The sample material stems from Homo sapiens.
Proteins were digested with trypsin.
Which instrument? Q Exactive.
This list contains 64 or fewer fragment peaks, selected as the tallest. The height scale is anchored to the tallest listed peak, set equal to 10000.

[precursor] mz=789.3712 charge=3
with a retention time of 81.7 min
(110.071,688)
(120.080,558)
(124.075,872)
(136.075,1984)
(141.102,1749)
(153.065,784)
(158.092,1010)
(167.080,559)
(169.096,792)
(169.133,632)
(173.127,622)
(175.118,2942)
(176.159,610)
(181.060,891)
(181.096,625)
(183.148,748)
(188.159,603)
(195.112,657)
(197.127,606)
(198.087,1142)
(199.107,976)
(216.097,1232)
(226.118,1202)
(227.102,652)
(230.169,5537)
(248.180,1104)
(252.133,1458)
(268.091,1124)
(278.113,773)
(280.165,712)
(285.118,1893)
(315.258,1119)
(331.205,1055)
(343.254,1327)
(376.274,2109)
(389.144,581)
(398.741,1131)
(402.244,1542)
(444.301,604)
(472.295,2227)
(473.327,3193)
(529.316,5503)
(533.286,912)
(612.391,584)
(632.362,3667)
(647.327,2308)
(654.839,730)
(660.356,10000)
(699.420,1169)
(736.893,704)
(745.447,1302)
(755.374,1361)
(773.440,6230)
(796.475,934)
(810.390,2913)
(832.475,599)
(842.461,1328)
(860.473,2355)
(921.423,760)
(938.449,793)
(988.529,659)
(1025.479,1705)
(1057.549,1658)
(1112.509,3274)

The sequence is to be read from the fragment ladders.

At charge 3+, a precursor m/z of 789.3712 gives a neutral mass of 2365.092 Da.

y series | from C-terminus | start H2O + H+ (19.018):
y1 175.118: +156.100 = R
y(n) 331.205: +156.087 = tentatively R, or G + V, order unknown
y(n) 402.244: +71.039 = A
y(n) 533.286: +131.042 = M
y(n) 647.327: +114.041 = N
y(n) 810.390: +163.063 = Y
y(n) 938.449: +128.059 = Q
y(n) 1025.479: +87.030 = S
y(n) 1112.509: +87.030 = S
Delta mass, final y ion to intact peptide (MH+): 1253.59 = a stretch of undetermined residues

Reading from the N-terminal end, the b series starts at a proton (1.007):
b1 343.254: +342.247 = L/I with the terminal +229.16
b2 472.295: +129.041 = E
b3 529.316: +57.021 = G
b4 660.356: +131.040 = M
b5 773.440: +113.084 = L/I
b6 860.473: +87.033 = S
b7 988.529: +128.056 = Q

From b 988.529, y 1112.509 and the neutral mass: 266.07 = a stretch of undetermined residues

The steps fix (tmt)-LEGMLSQ[266.07]SSQYNMA[156.087]R, where a mass stands for residues that they leave open. Each L may be isoleucine.

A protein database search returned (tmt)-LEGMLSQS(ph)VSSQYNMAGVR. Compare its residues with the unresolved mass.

Gap 266.07 -> S(ph)V (266.067)
Gap 156.087 -> GV (156.090)
Its calculated mass is 2365.101 Da, and the precursor gives 2365.092.

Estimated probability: 0.98
Interpreted peaks: 136.075 (immonium Y), 158.092 (y1-NH3), 175.118 (y1), 198.087 (internal SQ-H2O), 216.097 (internal SQ), 230.169 (intact tag), 278.113 (internal YN), 315.258 (a1), 331.205 (y3), 343.254 (b1), 402.244 (y4), 444.301 (a2), 472.295 (b2), 529.316 (b3), 533.286 (y5), 632.362 (a4), 647.327 (y6), 660.356 (b4), 745.447 (a5), 773.440 (b5), 810.390 (y7), 832.475 (a6), 842.461 (b6-H2O), 860.473 (b6), 921.423 (y8-NH3), 938.449 (y8), 988.529 (b7), 1025.479 (y9), 1057.549 (b8-H3PO4), 1112.509 (y10)